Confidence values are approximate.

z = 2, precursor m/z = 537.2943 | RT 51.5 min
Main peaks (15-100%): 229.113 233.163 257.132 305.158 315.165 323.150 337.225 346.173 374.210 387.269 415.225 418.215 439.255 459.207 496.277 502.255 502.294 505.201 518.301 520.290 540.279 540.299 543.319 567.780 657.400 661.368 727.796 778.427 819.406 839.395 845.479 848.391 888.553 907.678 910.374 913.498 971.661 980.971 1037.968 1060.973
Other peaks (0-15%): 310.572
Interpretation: DITELDVLR
Confidence in the match: strong
Chemical formula: C46H80N12O17 | Calculated monoisotopic mass: 1072.5764 Da | Precursor mass error: -2.2 ppm | Matched intensity: 16% | Order not shown by the fragments: D1-I2, T3-E4, V7-R9
Fragment ions:
- 502.294: y4
- 387.269: y3
- 459.207: b4
- 845.479: y7

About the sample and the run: Sample from Arabidopsis thaliana. Sample conditions: extract: IgG bead affinity purification, in-gel tryptic digest. The digestion used trypsin. Acquisition instrument: maXis.